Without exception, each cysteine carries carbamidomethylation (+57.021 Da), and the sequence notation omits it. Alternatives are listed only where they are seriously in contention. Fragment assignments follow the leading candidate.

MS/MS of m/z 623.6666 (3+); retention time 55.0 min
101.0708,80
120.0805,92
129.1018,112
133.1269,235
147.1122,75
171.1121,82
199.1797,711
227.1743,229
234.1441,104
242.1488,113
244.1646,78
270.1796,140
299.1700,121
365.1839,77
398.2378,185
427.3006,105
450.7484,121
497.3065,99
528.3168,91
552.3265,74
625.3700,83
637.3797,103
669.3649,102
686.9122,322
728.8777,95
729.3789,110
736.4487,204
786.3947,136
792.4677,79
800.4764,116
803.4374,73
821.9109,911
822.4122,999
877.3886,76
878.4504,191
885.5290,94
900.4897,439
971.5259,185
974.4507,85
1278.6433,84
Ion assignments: 822.4122 y15(2+) 13C, 821.9109 y15(2+), 199.1797 a2, 227.1743 b2, 878.4504 y16(2+), 786.3947 y14(2+), 129.1018 y1-H2O, 729.3789 y13(2+) 13C, 234.1441 y2, 728.8777 y13(2+), 974.4507 y9, 365.1839 y3, 147.1122 y1
Assignment: IIADVIRNPPVNSDMSK (firm)
PTMs: none
Chemical formula: C80H137N23O26S
Theoretical neutral mass: 1867.9826 Da
Mass error: -2.5 ppm
Intensity explained: 52%
Cleavages seen: 8 of 16
Taxon: Homo sapiens
Neutral mass: 1867.978 Da
Stretches of unproven order: V5-N8, P9-D14

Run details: The sample comes from Homo sapiens. Recorded for this sample: extract: whole proteome; method: triplex SILAC (light/medium/heavy), basic reversed-phase fractionation, Q Exactive; silac mix: light lenalidomide 1 uM, medium lenalidomide 10 uM, heavy DMSO; fraction: 18. Digest: trypsin. The spectra were recorded with HCD fragmentation.